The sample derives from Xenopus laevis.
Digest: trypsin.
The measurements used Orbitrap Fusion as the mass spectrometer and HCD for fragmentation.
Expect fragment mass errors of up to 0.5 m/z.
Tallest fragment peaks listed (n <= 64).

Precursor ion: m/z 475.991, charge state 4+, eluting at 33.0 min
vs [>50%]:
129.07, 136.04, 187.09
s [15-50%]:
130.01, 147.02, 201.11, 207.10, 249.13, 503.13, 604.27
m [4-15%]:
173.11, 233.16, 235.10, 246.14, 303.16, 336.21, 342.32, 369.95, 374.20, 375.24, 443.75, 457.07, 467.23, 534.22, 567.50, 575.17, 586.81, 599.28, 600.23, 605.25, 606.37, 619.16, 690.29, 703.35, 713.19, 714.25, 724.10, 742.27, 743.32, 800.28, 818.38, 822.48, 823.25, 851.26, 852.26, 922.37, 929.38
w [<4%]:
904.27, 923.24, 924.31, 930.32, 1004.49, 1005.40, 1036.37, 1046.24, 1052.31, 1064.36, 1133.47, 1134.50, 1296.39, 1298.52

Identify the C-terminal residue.
It is lysine (K).

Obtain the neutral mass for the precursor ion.
It is 1899.935 Da, since (m/z − 1.00728) × 4 gives that value.

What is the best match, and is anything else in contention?
YLAEKYEWDVTEARK [firm]

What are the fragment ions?
147.02 → y1
303.16 → y2
374.20 → y3
503.13 → y4
604.27 → y5
703.35 → y6
818.38 → y7
1004.49 → y8
1133.47 → y9
567.50 → y9^2+
129.07 → y1-H2O
249.13 → a2
136.04 → imm(Y)

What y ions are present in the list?
y1, y2, y3, y4, y5, y6, y7, y8 and y9.

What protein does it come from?
Elongation factor 2 (eef2.1.L, Q7ZXP8), residues 634 to 648.

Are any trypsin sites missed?
2 found, after K5 and R14.

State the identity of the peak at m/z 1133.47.
m/z 1133.47 represents y9, namely the last 9 residues (EWDVTEARK), charge 1+.